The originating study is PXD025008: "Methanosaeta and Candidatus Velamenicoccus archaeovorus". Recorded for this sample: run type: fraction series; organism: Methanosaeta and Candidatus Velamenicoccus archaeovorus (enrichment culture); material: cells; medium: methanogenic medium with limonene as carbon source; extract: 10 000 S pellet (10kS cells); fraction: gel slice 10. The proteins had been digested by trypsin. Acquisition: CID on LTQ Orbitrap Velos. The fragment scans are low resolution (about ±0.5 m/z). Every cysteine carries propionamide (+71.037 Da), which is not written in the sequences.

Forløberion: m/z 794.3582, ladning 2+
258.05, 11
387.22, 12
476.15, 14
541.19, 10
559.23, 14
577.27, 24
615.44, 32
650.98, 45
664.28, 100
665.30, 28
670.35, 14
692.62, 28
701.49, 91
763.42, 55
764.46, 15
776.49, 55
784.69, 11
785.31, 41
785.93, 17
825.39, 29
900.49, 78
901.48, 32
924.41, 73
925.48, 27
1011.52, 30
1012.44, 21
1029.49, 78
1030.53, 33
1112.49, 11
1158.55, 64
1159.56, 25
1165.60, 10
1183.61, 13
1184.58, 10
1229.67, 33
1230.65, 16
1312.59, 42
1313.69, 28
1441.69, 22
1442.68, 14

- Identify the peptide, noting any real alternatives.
  GETAAEEHVSTAEEK
Match confidence: confident
Runners-up: n/a

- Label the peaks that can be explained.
  476.15: y4+, 577.27: y5+, 664.28: y6+, 763.42: y7+, 900.49: y8+, 1029.49: y9+, 1158.55: y10+, 1229.67: y11+, 615.44: y11++, 650.98: y12++, 701.49: y13++, 559.23: b6+, 825.39: b8+, 924.41: b9+, 1112.49: b11+, 1183.61: b12+, 1312.59: b13+, 1441.69: b14+, 387.22: y3-H2O+, 541.19: b6-H2O+, 670.35: b7-H2O+, 1165.60: b12-H2O+, 1011.52: b10+ or y9-H2O+, 785.31: precursor-H2O++, 665.30: y6+ 13C, 764.46: y7+ 13C, 901.48: y8+ 13C, 925.48: b9+ 13C, 1030.53: y9+ 13C, 1159.56: y10+ 13C, 1184.58: b12+ 13C, 1230.65: y11+ 13C, 1313.69: b13+ 13C, 1442.68: b14+ 13C

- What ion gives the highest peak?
  The peak at m/z 664.28 belongs to y6+, i.e. the last 6 residues (STAEEK), charge 1+.